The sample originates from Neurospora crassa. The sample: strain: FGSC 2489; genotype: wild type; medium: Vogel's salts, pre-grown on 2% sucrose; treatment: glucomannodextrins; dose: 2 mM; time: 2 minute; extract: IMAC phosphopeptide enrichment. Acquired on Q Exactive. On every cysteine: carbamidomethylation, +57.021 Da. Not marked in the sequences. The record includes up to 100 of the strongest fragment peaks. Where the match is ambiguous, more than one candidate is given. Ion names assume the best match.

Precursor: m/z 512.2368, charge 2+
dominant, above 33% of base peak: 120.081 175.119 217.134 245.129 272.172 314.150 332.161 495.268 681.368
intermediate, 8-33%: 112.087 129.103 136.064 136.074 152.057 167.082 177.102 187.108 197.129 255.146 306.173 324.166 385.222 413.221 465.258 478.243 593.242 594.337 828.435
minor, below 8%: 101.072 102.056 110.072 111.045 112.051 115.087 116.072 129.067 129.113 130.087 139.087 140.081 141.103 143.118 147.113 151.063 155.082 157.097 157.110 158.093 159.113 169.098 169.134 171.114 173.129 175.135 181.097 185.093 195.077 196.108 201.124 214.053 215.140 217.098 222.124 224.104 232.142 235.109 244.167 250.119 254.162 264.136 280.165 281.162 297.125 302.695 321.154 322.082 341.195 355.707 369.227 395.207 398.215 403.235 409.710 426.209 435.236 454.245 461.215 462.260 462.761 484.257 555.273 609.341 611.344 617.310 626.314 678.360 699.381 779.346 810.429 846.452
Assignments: 175.119 [y1 +R], 272.172 [y2 +P], 593.242 [y5 +PGS[+79.9663]], 297.125 [y5++], 779.346 [y7 +SV], 245.129 [b2 +PF], 332.161 [b3 +S], 157.110 [y1-H2O], 158.093 [y1-NH3], 254.162 [y2-H2O], 255.146 [y2-NH3], 341.195 [y3-H3PO4], 398.215 [y4-H3PO4], 495.268 [y5-H3PO4], 594.337 [y6-H3PO4], 681.368 [y7-H3PO4], 828.435 [y8-H3PO4], 314.150 [b3-H2O], 413.221 [b4-H2O], 217.134 [a2], 155.082 [internal-PG], 159.113 [internal-SV-CO], 169.098 [internal-SV-H2O], 169.134 [internal-VP-CO], 187.108 [internal-SV], 197.129 [internal-VP], 217.098 [internal-FS-H2O], 235.109 [internal-FS], 322.082 [internal-PGS[+79.9663]], 112.087 [imm. R-NH3], 120.081 [imm. F], 129.113 [imm. R]
Peptide: PFSVPGS[+79.9663]PR - 99%
Modifications: phosphorylation on S7 | Intensity explained: 68% | Observed mass: 1022.459 Da | Order not fixed by the main ion series: P1-F2, P5-S7